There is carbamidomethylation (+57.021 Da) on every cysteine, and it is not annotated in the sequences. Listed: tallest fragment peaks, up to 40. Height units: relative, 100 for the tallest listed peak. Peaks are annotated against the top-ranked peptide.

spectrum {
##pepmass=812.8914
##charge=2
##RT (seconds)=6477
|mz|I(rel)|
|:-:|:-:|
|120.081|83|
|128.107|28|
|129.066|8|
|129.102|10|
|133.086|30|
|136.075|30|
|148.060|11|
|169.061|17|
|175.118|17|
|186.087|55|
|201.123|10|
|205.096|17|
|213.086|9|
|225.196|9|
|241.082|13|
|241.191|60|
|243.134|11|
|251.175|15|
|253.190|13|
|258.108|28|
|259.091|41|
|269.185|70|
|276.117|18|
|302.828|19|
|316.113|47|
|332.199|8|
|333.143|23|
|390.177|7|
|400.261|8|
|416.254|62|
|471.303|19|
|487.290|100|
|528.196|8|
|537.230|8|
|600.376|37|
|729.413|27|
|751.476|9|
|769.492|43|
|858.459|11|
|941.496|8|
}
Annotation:
  148.060 y1 +E
  276.117 y2 +Q
  333.143 y3 +G
  537.230 y5 +GF
  269.185 b2 +(ac)-LL
  416.254 b3 +F
  487.290 b4 +A
  600.376 b5 +I
  729.413 b6 +E
  858.459 b7 +E
  258.108 y2-H2O
  259.091 y2-NH3
  316.113 y3-NH3
  251.175 b2-H2O
  941.496 b8-H2O
  128.107 a1
  241.191 a2
  186.087 GQ internal
  205.096 GF internal
  243.134 IE internal
  332.199 LFA internal
  390.177 GFGQ internal
  120.081 immonium F
Possible peptides:
1) (ac)-LLFAIEETEGFGQE 90%
Theoretical neutral mass: 1623.7668 Da
Precursor mass error: +0.9 ppm
Bonds covered: 10 of 13
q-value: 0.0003
Measured neutral mass: 1623.768 Da
Order not fixed by the main ion series: L1-L2, T8-E9, G10-F11

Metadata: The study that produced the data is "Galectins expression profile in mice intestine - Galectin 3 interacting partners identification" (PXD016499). Sample: Mus musculus. Sample details: strain: C57BL/6; material: jejunum enterocytes. Peptides were generated by digestion with trypsin. Tandem mass spectra were obtained by HCD.